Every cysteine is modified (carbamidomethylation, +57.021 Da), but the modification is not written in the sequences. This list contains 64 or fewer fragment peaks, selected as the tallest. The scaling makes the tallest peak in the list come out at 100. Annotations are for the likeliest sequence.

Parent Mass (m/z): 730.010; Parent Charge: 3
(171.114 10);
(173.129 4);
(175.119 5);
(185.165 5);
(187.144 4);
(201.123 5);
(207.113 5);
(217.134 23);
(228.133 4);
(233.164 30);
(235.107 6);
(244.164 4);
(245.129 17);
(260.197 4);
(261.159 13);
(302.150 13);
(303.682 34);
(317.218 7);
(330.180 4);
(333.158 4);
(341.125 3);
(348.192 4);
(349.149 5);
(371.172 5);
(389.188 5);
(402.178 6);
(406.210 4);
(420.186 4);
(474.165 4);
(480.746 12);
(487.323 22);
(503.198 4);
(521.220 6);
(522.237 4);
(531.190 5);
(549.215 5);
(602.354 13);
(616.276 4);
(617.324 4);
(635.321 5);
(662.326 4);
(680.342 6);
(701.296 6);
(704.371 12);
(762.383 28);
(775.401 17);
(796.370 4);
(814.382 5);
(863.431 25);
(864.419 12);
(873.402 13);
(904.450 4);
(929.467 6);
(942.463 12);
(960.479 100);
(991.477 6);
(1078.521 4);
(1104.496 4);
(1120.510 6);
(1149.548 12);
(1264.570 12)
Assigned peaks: y2+ +IK 260.197; y3+ +G 317.218; y5+ +GL 487.323; y5++ 244.164; y6+ +D 602.354; y7+ +C 762.383; y8+ +T 863.431; y9+ +P 960.479; y9++ 480.746; y10+ +C 1120.510; y12+ +GS 1264.570; b2+ +LF 261.159; b3+ +S 348.192; b6+ +FNA 680.342; y9-H2O+ 942.463; b3-H2O+ 330.180; b6-H2O+ 662.326; a2+ 233.164; int(GL) 171.114; int(FS-CO) 207.113; int(PF-CO) 217.134; int(GLG) 228.133; int(FS) 235.107; int(PF) 245.129; int(PFG) 302.150; int(FNA) 333.158; int(SFN) 349.149; int(SFNA) 420.186; int(PTCD) 474.165; int(PTCDG) 531.190; int(PFGSC) 549.215
Potential peptides:
1. LFSFNAPFGSCPTCDGLGIK, probability 0.99
Calculated mass: 2187.0129 Da
Explained intensity: 66%
Backbone bonds with an ion: 12 of 19
Source protein: UvrABC system protein A (uvrA, P72481)
Position in protein: 265-284
Organism: Streptococcus mutans
Stretches of unproven order: L1-F2, F4-A6, P7-F8, G9-S10, G16-L17, I19-K20

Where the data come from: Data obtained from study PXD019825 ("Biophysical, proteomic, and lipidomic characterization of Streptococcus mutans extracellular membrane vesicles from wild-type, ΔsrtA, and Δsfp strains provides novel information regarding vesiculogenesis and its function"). The analysed material came from Streptococcus mutans serotype C. The sample: material: cytoplasmic membrane; medium: Terleckyj defined medium; genotype: wild type. Digestion enzyme: trypsin. Measurements were performed with Q Exactive HF as the instrument.